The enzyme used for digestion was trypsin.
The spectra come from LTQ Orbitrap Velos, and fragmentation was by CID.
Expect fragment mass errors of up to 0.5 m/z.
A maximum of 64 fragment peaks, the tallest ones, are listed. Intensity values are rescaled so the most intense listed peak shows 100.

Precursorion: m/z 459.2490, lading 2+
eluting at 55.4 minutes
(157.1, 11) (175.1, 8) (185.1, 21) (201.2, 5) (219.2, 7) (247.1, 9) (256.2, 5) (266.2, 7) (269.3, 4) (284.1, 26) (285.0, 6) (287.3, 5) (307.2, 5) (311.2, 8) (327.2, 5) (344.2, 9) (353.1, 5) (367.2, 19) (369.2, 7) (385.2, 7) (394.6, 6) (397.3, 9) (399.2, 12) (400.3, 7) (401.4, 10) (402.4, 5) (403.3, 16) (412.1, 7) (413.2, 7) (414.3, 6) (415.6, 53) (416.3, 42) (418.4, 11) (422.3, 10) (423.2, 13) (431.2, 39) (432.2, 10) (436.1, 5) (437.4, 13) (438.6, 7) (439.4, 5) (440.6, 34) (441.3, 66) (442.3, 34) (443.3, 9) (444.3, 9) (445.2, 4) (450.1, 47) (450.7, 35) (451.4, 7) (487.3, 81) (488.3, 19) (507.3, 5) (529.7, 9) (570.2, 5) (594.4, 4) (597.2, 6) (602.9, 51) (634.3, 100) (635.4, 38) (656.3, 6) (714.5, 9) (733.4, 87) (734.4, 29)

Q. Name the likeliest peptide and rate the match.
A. SPVFPWGK - 98%

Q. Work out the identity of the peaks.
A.
157.1 a2
185.1 b2
256.2 a3
266.2 b3-H2O
284.1 b3
367.2 y6++
403.3 a4
415.6 y7++
431.2 b4
432.2 b4 isotope
450.1 prec-H2O++
487.3 y4
488.3 y4 isotope
634.3 y5
635.4 y5 isotope
714.5 b6
733.4 y6
734.4 y6 isotope